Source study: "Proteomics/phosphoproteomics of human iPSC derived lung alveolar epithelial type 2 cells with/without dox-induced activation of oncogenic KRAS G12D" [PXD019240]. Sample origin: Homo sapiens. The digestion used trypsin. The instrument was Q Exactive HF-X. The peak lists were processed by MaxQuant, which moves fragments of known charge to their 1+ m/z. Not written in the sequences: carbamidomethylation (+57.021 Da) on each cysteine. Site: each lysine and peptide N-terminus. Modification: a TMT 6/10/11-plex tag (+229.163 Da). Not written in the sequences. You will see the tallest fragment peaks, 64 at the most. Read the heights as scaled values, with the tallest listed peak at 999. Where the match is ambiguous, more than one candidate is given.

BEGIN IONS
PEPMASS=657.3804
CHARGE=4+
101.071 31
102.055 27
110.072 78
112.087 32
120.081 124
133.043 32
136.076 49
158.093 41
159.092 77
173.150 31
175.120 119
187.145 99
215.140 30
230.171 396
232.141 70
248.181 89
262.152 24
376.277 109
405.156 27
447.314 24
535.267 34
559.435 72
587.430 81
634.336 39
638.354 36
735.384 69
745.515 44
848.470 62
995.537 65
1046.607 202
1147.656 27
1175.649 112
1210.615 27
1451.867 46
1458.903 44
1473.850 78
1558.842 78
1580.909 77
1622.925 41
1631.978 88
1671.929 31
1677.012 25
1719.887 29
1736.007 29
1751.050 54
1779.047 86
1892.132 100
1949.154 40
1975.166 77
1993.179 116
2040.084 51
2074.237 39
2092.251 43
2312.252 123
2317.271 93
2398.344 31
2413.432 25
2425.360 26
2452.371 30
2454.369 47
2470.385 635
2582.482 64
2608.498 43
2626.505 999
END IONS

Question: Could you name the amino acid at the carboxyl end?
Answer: R, that is, arginine.

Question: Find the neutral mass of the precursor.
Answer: Subtract 1.00728 from the m/z and multiply the result by 4: 2625.492 Da.

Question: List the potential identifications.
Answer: KWGTDEVKFLTVLCSR (prob. 99%)

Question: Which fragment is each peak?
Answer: 102.055 imm. E, 112.087 imm. R-NH3, 120.081 imm. F, 133.043 imm. C(cam), 158.093 y1-NH3, 159.092 imm. W, 175.120 y1, 230.171 whole tag, 262.152 y2, 405.156 y3-NH3, 535.267 y4, 559.435 a1, 587.430 b1, 634.336 y5, 735.384 y6, 745.515 a2, 848.470 y7, 995.537 y8, 1046.607 b5, 1147.656 a6, 1175.649 b6, 1451.867 y10, 1580.909 y11, 1631.978 b8, 1751.050 a9, 1779.047 b9, 1892.132 b10, 1975.166 b11-H2O, 1993.179 b11, 2040.084 y15, 2074.237 b12-H2O, 2092.251 b12, 2626.505 prec

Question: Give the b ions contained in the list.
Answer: b1, b5, b6, b8, b9, b10, b11 and b12.

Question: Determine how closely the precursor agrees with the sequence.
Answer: That is an error of +0.1 ppm, since the calculated m/z is 657.3803.